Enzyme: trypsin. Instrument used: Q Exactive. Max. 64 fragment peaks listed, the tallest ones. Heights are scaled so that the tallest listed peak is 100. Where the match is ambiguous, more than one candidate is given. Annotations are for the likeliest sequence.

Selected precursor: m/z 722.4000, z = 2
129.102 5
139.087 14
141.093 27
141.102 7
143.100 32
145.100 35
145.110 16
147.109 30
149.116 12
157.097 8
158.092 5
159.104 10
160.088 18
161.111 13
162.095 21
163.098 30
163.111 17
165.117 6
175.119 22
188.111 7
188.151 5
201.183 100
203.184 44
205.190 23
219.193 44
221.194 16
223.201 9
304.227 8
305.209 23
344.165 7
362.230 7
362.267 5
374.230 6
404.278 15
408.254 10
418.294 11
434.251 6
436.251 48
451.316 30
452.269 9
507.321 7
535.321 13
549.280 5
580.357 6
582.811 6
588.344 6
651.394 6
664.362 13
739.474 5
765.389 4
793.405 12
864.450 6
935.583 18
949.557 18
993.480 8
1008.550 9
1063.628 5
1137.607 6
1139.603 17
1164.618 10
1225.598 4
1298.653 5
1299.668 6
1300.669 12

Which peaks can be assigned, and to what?
y1: 451.32
y2: 580.36
y3: 651.39
y6: 1008.55
b1: 436.25
b2: 535.32
b3: 664.36
b4: 793.41
b5: 864.45
b6: 993.48
a1: 408.25
a2: 507.32
cleaved tag: 305.21

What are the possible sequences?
{"(itraq8)-MVQ(deam)EAEK(itraq8)": "99%"}